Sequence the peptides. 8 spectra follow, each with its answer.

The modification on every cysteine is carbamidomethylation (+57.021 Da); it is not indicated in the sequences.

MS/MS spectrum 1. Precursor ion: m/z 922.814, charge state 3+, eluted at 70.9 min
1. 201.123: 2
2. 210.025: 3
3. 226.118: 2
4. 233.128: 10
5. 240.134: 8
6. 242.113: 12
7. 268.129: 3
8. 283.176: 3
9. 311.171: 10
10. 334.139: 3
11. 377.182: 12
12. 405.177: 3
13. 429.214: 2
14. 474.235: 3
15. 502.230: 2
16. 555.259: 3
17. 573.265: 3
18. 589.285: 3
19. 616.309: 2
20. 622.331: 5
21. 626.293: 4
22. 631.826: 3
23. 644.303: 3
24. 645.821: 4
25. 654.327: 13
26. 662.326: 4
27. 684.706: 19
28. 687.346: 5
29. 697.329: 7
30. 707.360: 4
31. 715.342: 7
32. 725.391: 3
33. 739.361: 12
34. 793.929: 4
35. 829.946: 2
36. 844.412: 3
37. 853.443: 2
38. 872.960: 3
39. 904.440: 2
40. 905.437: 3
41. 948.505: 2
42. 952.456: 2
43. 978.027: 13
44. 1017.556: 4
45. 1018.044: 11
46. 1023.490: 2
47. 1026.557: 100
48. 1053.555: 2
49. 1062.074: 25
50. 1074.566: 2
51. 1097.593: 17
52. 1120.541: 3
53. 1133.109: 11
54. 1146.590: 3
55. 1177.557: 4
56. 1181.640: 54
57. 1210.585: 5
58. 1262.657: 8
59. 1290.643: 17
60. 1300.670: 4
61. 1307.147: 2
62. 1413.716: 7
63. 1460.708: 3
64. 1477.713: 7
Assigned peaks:
793.929 y13²⁺
872.960 y15²⁺ +SA
978.027 y17²⁺ +PL
1026.557 y18²⁺ +P
1062.074 y19²⁺ +A
1097.593 y20²⁺ +A
1133.109 y21²⁺ +A
1181.640 y22²⁺ +P
242.113 b3 +SGP
405.177 b4 +Y
502.230 b5 +P
573.265 b6 +A
644.303 b7 +A
715.342 b8 +A
1017.556 y18-H2O²⁺
1018.044 y18-NH3²⁺
1053.555 y19-NH3²⁺
555.259 b6-H2O
626.293 b7-H2O
697.329 b8-H2O
377.182 a4
474.235 a5
616.309 a7
687.346 a8
201.123 int(LS)
240.134 int(PAA)
311.171 int(PAAA)
429.214 int(PYPA)
Assignment: SGPYPAAAPPLSAPNYPTISRPLICR
Certainty: highly likely, 90%
Other possibilities: none
Modified residues: only the fixed ones | Order not shown by the fragments: S1-P3, P10-L11, S12-A13, P14-R26

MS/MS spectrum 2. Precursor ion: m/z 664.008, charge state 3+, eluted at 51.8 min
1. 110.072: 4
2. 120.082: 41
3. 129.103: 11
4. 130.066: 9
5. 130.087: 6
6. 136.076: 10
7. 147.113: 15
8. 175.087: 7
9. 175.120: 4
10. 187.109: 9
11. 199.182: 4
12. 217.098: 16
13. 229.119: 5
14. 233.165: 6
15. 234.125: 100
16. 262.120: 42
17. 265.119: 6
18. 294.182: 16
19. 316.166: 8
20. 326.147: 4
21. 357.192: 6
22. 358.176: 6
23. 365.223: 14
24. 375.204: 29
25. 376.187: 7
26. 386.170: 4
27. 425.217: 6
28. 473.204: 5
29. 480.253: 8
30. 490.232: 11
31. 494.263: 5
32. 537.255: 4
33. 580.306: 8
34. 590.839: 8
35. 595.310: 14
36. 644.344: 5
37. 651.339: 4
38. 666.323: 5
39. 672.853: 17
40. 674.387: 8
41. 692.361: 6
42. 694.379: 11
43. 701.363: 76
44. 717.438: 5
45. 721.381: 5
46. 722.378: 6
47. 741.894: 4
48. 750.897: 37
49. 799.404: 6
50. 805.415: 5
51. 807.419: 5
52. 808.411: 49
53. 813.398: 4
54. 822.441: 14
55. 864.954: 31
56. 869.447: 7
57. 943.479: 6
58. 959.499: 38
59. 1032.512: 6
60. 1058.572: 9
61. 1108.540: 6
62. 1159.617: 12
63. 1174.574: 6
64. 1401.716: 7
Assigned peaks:
147.113 y1 +K
294.182 y2 +F
365.223 y3 +A
494.263 y4 +E
595.310 y5 +T
694.379 y6 +V
822.441 y7 +Q
959.499 y8 +H
480.253 y8²⁺
1058.572 y9 +V
1159.617 y10 +T
580.306 y10²⁺
644.344 y12²⁺ +GA
672.853 y13²⁺ +G
1401.716 y14 +G
701.363 y14²⁺
750.897 y15²⁺ +V
808.411 y16²⁺ +D
864.954 y17²⁺ +L
262.120 b2 +NF
375.204 b3 +L
490.232 b4 +D
813.398 b16²⁺
129.103 y1-H2O
130.087 y1-NH3
805.415 y7-NH3
692.361 y14-H2O²⁺
741.894 y15-H2O²⁺
799.404 y16-H2O²⁺
357.192 b3-H2O
358.176 b3-NH3
473.204 b4-NH3
234.125 a2
229.119 int(LD)
376.187 int(FLD)
110.072 immonium H
120.082 immonium F
Assignment: NFLDVGGGATVHQVTEAFK
Certainty: almost certain, 99%
Other possibilities: none
Modified residues: none | Order not shown by the fragments: N1-F2, G8-A9

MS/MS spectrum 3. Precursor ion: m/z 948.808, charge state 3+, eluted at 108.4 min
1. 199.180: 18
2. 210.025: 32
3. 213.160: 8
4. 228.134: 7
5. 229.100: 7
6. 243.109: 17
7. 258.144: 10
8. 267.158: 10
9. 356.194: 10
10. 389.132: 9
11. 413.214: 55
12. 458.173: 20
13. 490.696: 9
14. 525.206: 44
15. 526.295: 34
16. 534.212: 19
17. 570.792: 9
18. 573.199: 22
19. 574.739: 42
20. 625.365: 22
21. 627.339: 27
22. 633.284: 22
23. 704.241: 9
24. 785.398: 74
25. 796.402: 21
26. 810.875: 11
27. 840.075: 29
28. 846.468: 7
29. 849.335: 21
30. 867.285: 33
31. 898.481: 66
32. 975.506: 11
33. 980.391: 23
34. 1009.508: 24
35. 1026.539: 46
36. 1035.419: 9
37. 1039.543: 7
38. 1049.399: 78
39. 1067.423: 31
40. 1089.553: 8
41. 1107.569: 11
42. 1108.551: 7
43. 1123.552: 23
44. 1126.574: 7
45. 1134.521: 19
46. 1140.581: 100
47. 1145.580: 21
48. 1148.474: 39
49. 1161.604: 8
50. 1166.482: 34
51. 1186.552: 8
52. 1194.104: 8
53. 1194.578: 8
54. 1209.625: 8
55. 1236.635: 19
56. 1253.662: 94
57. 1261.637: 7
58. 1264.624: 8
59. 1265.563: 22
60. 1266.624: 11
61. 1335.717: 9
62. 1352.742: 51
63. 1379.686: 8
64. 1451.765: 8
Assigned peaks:
413.214 y3 +HEK
526.295 y4 +L
625.365 y5 +V
785.398 y6 +C
898.481 y7 +L
1026.539 y8 +Q
1140.581 y9 +N
570.792 y9²⁺
1253.662 y10 +L
627.339 y10²⁺
1352.742 y11 +V
1145.580 y19²⁺
1194.104 y20²⁺ +P
840.075 y21³⁺ +M
258.144 y2-H2O
1009.508 y8-NH3
1123.552 y9-NH3
1236.635 y10-NH3
1335.717 y11-NH3
213.160 int(VL)
228.134 int(LN)
229.100 int(MP)
243.109 int(NQ)
356.194 int(LNQ)
389.132 int(MPC)
458.173 int(PCAE)
573.199 int(PCAED)
Assignment: (+42.01)-KRMPCAEDYLSVVLNQLCVLHEK
Certainty: almost certain, 99%
Other possibilities: none
Modified residues: acetylation on the N-terminus | Order not shown by the fragments: K1-R2, C5-V12, H21-K23

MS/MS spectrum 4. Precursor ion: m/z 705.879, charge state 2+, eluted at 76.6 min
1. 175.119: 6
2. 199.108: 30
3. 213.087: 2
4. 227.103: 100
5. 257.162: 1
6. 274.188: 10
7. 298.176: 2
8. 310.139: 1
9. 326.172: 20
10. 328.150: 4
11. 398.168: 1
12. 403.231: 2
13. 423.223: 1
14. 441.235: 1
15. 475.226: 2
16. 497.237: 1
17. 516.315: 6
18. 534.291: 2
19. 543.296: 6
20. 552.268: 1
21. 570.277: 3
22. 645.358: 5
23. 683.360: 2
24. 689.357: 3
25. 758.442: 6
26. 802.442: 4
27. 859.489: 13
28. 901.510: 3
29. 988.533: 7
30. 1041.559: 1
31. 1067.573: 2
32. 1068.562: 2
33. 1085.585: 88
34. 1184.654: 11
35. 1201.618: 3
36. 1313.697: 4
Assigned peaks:
175.119 y1 +R
274.188 y2 +V
403.231 y3 +E
516.315 y4 +L
645.358 y5 +E
758.442 y6 +I
859.489 y7 +T
988.533 y8 +E
1085.585 y9 +P
543.296 y9²⁺
1184.654 y10 +V
1313.697 y11 +E
227.103 b2 +PE
326.172 b3 +V
423.223 b4 +P
552.268 b5 +E
257.162 y2-NH3
1067.573 y9-H2O
1068.562 y9-NH3
534.291 y9-H2O²⁺
199.108 a2
298.176 a3
310.139 int(PET-H2O)
328.150 int(PET)
441.235 int(PETI)
570.277 int(PETIE)
683.360 int(PETIEL)
Assignment: PEVPETIELEVR
Certainty: almost certain, 99%
Other possibilities: none
Modified residues: none | Order not shown by the fragments: none

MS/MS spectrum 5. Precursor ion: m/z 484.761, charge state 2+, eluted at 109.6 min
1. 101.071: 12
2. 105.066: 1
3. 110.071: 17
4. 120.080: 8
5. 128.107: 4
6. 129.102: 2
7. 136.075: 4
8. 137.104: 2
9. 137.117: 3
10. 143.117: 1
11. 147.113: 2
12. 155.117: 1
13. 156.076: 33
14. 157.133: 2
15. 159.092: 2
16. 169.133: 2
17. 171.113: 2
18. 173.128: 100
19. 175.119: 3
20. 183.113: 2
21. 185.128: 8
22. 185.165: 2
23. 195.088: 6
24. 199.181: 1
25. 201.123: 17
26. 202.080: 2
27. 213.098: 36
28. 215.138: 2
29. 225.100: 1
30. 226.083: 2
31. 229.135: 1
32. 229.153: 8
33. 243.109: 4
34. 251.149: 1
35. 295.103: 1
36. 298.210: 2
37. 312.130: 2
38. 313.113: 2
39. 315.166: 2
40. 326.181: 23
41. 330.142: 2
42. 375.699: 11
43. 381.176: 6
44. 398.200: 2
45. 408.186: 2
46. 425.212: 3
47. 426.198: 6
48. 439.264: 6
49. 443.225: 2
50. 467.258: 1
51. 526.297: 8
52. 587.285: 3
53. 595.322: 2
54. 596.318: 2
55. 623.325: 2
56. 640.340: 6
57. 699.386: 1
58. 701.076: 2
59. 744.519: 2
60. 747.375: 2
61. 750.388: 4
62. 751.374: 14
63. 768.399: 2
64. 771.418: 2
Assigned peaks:
156.076 y1 +H
213.098 y2 +G
326.181 y3 +L
439.264 y4 +L
526.297 y5 +S
640.340 y6 +N
768.399 y7 +Q
201.123 b2 +SI
443.225 b4 +QN
195.088 y2-H2O
750.388 y7-H2O
751.374 y7-NH3
375.699 y7-H2O²⁺
183.113 b2-H2O
425.212 b4-H2O
426.198 b4-NH3
173.128 a2
143.117 int(LG-CO)
171.113 int(LG)
202.080 int(NS)
243.109 int(QN)
312.130 int(QNS-H2O)
315.166 int(NSL)
330.142 int(QNS)
101.071 immonium Q
110.071 immonium H
Assignment: SIQNSLLGH
Certainty: almost certain, 99%
Other possibilities: none
Modified residues: none | Order not shown by the fragments: S1-I2

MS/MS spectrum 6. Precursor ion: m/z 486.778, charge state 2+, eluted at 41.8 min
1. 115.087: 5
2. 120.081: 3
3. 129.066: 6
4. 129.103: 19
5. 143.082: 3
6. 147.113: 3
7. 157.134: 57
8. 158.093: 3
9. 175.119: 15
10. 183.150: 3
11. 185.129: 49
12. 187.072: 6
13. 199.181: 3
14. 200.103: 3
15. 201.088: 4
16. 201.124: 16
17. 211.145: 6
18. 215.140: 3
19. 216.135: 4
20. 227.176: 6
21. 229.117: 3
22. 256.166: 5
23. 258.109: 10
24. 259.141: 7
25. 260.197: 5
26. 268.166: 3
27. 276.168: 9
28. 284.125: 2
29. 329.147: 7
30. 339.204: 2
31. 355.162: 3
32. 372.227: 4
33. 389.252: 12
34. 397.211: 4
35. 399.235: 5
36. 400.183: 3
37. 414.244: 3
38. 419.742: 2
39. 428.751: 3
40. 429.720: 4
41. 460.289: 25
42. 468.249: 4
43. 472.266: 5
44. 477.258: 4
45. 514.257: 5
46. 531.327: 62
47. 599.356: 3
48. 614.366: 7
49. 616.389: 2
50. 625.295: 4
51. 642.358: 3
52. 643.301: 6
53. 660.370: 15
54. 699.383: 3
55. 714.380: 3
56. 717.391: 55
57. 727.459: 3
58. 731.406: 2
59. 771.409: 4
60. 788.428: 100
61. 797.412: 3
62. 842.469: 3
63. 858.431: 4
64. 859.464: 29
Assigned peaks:
175.119 y1 +R
276.168 y2 +T
389.252 y3 +L
460.289 y4 +A
531.327 y5 +A
660.370 y6 +E
717.391 y7 +G
788.428 y8 +A
859.464 y9 +A
185.129 b2 +LA
256.166 b3 +A
158.093 y1-NH3
259.141 y2-NH3
372.227 y3-NH3
642.358 y6-H2O
699.383 y7-H2O
771.409 y8-NH3
157.134 a2
115.087 int(AA-CO)
129.066 int(AG)
143.082 int(AA)
187.072 int(GE)
200.103 int(AAG)
201.088 int(EA)
215.140 int(LT)
258.109 int(AGE)
329.147 int(AAGE)
Assignment: LAAGEAALTR
Certainty: almost certain, 99%
Other possibilities: none
Modified residues: none | Order not shown by the fragments: none

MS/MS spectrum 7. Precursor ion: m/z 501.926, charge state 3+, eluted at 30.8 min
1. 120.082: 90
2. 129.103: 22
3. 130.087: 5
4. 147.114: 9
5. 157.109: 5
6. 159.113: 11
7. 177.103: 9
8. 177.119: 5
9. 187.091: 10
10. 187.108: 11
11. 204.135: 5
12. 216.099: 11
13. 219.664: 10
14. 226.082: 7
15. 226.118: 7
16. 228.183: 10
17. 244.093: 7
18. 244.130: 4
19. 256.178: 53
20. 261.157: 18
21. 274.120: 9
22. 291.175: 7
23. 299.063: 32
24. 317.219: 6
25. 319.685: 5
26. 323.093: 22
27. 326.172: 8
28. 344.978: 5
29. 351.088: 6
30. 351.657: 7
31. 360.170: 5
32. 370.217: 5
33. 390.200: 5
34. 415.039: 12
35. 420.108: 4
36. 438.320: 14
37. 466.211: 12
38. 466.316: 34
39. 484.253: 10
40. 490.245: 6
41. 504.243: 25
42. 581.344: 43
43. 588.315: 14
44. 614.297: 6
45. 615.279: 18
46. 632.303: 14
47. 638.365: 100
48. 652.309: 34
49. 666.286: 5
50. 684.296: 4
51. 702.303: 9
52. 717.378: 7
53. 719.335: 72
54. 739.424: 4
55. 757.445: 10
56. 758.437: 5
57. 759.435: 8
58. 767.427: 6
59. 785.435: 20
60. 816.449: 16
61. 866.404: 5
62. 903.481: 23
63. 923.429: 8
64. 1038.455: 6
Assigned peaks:
147.114 y1 +K
261.157 y2 +N
390.200 y3 +E
504.243 y4 +N
632.303 y5 +Q
719.335 y6 +S
360.170 y6²⁺
866.404 y7 +F
923.429 y8 +G
1038.455 y9 +D
256.178 b2 +RV
177.119 b3²⁺ +P
466.316 b4 +I
581.344 b5 +D
291.175 b5²⁺
638.365 b6 +G
319.685 b6²⁺
785.435 b7 +F
129.103 y1-H2O
130.087 y1-NH3
244.130 y2-NH3
187.091 y3-NH3²⁺
614.297 y5-H2O
615.279 y5-NH3
702.303 y6-NH3
351.657 y6-NH3²⁺
767.427 b7-H2O
228.183 a2
438.320 a4
216.099 int(SQ)
226.082 int(NE-H2O)
244.093 int(NE)
326.172 int(PID)
120.082 immonium F
Assignment: RVPIDGFSQNENK
Certainty: almost certain, 99%
Other possibilities: none
Modified residues: none | Order not shown by the fragments: R1-V2

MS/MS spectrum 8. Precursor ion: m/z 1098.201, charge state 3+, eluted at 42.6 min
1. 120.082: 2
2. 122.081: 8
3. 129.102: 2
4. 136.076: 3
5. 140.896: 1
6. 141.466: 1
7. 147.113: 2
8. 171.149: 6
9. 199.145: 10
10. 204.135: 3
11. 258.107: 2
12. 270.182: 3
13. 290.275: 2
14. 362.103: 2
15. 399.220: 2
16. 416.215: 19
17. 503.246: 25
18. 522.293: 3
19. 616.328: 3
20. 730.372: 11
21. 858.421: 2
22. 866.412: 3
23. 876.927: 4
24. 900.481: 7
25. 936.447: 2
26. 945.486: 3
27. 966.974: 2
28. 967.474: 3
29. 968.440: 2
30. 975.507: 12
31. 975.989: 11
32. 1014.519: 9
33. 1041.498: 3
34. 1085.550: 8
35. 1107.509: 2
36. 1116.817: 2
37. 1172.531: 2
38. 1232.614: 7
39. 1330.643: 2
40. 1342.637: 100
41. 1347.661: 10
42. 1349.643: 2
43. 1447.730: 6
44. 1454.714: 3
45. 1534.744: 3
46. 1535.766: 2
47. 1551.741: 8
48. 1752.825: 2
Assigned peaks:
147.113 y1 +K
204.135 y2 +G
416.215 y4 +PD
503.246 y5 +S
616.328 y6 +I
730.372 y7 +N
900.481 y9 +GI
1014.519 y10 +N
1085.550 y11 +A
1232.614 y12 +F
1347.661 y13 +D
1551.741 y15 +GF
129.102 y1-H2O
1330.643 y13-NH3
966.974 y19-NH3²⁺
258.107 int(AEG)
270.182 int(VVA)
399.220 int(VVAE)
120.082 immonium F
136.076 immonium Y
967.474 y19-NH3²⁺ 13C
Assignment: YVVYYSPSEVRVVAEGFDFANGINISPDGK
Certainty: highly likely, 90%
Other possibilities: none
Modified residues: none | Order not shown by the fragments: Y1-E15, G16-F17, G22-I23, P27-D28

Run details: This one is from Homo sapiens. Frag. method: HCD.